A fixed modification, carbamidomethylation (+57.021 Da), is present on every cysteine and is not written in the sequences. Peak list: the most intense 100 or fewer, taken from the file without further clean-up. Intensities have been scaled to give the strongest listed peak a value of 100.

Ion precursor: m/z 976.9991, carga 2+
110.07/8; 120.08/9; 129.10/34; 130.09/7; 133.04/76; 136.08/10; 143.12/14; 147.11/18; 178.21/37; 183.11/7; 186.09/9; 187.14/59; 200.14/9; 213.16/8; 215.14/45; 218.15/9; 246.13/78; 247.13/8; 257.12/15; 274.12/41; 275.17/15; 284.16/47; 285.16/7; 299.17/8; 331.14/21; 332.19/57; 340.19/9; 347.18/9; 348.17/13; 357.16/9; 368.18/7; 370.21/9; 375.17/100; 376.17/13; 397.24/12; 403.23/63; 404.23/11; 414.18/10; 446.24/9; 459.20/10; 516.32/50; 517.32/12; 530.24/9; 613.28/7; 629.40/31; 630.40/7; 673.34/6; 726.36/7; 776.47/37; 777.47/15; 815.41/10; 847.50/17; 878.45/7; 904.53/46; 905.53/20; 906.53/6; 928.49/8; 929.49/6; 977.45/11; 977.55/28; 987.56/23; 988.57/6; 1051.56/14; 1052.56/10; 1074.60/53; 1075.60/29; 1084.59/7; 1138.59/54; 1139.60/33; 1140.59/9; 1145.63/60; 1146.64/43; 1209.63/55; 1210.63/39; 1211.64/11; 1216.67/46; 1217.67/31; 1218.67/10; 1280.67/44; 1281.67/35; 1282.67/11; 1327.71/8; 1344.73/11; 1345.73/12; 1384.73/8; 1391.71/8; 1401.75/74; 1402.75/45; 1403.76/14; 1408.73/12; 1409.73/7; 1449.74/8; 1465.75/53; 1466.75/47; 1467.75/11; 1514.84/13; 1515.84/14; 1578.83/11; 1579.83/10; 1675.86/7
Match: TICIGQAASM(ox)GAFLLAGGAK
Est. probability: 99%
Competing matches: none in contention
Formula: C84H141N23O26S2; Theoretical neutral mass: 1951.9860 Da; Error: -1.2 ppm; Explained intensity: 86%; Measured neutral mass: 1951.984 Da; Order not shown by the fragments: T1-I2
Interpreted peaks:
375.17 b3
246.13 internal-IC-CO
133.04 Imm-C(cam)
1401.75 y16-CH4SO
403.23 y5
1145.63 y13-CH4SO
187.14 a2
332.19 y4
1209.63 y13
1138.59 y12
1465.75 y16
1074.60 y12-CH4SO
516.32 y6
1466.75 y16 M+1
904.53 y10
1216.67 y14-CH4SO
215.14 b2
1402.75 y16-CH4SO M+1
1280.67 y14
1146.64 y13-CH4SO M+1
274.12 internal-IC
1210.63 y13 M+1
776.47 y8
1281.67 y14 M+1
129.10 y1-H2O
1139.60 y12 M+1
1217.67 y14-CH4SO M+1
629.40 y7
1075.60 y12-CH4SO M+1
987.56 y11-CH4SO
331.14 internal-CIG
905.53 y10 M+1
147.11 y1
847.50 y9
275.17 y3
777.47 y8 M+1
257.12 internal-GQA
1515.84 y17-CH4SO M+1
1051.56 y11
1403.76 y16-CH4SO M+2
376.17 b3 M+1
1514.84 y17-CH4SO
1408.73 y15
517.32 y6 M+1
1345.73 y15-CH4SO M+1
404.23 y5 M+1
1282.67 y14 M+2
1467.75 y16 M+2
1578.83 y17
1211.64 y13 M+2
1344.73 y15-CH4SO
1218.67 y14-CH4SO M+2
1579.83 y17 M+1
815.41 b8
1052.56 y11 M+1
459.20 internal-CIGQ
218.15 y2
200.14 y2-H2O
1140.59 y12 M+2
370.21 internal-IGQA
357.16 b3-H2O
347.18 a3
120.08 Imm-F
186.09 internal-GQ
299.17 internal-IGQ
247.13 internal-IC-CO M+1
1391.71 y15-NH3
130.09 y1-NH3
630.40 y7 M+1
726.36 b7-H2O
1409.73 y15 M+1
906.53 y10 M+2
673.34 b6
988.57 y11-CH4SO M+1

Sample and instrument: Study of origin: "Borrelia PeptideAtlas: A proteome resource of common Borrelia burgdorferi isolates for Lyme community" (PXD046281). Species sampled: Borreliella burgdorferi. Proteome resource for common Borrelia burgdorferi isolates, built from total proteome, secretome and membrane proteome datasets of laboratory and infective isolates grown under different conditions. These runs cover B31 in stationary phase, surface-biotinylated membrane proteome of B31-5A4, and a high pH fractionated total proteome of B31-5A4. Conditions of this sample: run type: fraction series; strain: B31-5A4; extract: total proteome, high pH reversed-phase fractionation; fraction: fraction 7.